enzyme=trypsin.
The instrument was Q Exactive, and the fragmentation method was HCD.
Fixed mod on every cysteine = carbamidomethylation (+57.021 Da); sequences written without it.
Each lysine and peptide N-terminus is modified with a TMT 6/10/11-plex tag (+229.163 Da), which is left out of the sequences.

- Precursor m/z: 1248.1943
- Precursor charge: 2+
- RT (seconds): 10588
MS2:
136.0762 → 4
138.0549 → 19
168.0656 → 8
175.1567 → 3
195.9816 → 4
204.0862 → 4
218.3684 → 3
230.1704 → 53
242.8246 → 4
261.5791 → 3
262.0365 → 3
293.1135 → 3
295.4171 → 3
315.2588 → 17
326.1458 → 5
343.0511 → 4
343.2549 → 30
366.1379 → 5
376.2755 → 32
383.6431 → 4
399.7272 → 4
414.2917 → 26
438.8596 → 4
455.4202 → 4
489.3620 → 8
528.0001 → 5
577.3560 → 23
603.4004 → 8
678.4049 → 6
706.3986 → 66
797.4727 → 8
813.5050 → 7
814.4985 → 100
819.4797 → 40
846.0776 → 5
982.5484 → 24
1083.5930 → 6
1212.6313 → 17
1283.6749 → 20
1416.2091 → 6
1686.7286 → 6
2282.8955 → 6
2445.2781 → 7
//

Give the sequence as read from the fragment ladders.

A precursor at m/z 1248.1943 with charge 2+ means a neutral mass of 2494.374 Da.

The y ions, taken from the C-terminus, build up from water plus a proton (19.018):
y1 376.2755: +357.2577 = K(+229.16)
y2 489.3620: +113.0865 = L/I
y3 603.4004: +114.0384 = N
y5 814.4985: +211.0981 = a gap that may be N + P (this step gives no order)
Remaining mass between the last y ion and MH+: 1680.88 = an unresolved gap

Beginning at a proton (1.007), read the b ions from the N-terminus:
b1 343.2549: +342.2476 = L/I with the terminal +229.16
b2 414.2917: +71.0368 = A
b3 577.3560: +163.0643 = Y
b4 706.3986: +129.0426 = E
b5 819.4797: +113.0811 = L/I
b6 982.5484: +163.0687 = Y
b7 1083.5930: +101.0446 = T
b8 1212.6313: +129.0383 = E
b9 1283.6749: +71.0436 = A

Joining the ladders at b 1283.6749 and y 814.4985: 398.22 = an unresolved gap

That gives LAYELYTEA[398.22 Da][211.0981 Da]NLK; these steps do not settle the rest. L stands for leucine or isoleucine, which have the same mass.

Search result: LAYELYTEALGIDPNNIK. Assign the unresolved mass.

398.22 Da is LGID, whose residues add up to 398.217.
211.0981 Da is PN, whose residues add up to 211.096.
Peptide mass: 2494.372 Da (calculated).

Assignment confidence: high
Assigned peaks: [(136.0762, "immonium Y"), (230.1704, "cleaved tag"), (293.1135, "internal YE"), (315.2588, "a1"), (326.1458, "internal PNN"), (343.2549, "b1"), (376.2755, "y1"), (414.2917, "b2"), (489.3620, "y2"), (577.3560, "b3"), (603.4004, "y3"), (678.4049, "a4"), (706.3986, "b4"), (797.4727, "y5-NH3"), (814.4985, "y5"), (819.4797, "b5"), (982.5484, "b6"), (1083.5930, "b7"), (1212.6313, "b8"), (1283.6749, "b9")]